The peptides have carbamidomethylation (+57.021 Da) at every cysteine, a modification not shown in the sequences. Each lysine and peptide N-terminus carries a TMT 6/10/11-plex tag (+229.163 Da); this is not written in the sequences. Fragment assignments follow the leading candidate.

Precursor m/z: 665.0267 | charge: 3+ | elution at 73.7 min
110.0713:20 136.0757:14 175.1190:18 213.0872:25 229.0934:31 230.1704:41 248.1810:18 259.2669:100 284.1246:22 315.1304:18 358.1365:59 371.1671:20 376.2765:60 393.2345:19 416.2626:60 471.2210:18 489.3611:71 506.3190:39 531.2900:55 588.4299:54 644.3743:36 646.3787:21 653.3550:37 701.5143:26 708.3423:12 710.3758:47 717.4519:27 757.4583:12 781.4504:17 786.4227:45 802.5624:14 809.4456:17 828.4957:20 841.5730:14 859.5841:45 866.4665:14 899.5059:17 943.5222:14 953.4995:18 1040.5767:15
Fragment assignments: 175.1190 [y1 +R] | 416.2626 [y4 +GAI] | 531.2900 [y5 +D] | 644.3743 [y6 +I] | 757.4583 [y7 +L] | 828.4957 [y8 +A] | 943.5222 [y9 +D] | 1040.5767 [y10 +P] | 393.2345 [b1 +Y] | 506.3190 [b2 +L] | 653.3550 [b3 +M[Oxidation]] | 710.3758 [b4 +G] | 809.4456 [b5 +V] | 866.4665 [b6 +G] | 953.4995 [b7 +S] | 646.3787 [b4-CH4SO] | 781.4504 [a5] | 284.1246 [internal PDA] | 136.0757 [immonium Y] | 230.1704 [tag ion]
Match: YLM[Oxidation]GVGSPDALIDGAIR (confidence 99%)
Mods: oxidation on M3; Elemental formula: C85[13C]4H146N21[15N]O27S; Monoisotopic mass: 1992.0553 Da; Precursor error: +1.5 ppm; Intensity explained: 44%; Bonds covered: 14 of 16; Protein: Queuine tRNA-ribosyltransferase (tgt, O32053); Protein's organism: Bacillus subtilis; Residues whose order the peaks leave open: G14-I16

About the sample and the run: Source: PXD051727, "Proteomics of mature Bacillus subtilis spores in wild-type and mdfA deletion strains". The material is from Bacillus subtilis PY79. Sample details: strain: PY79; material: mature spores; extract: high pH reversed-phase peptide fraction; fraction: 4. The enzyme used for digestion was trypsin. The mass spectrometer used for acquisition was Orbitrap Fusion.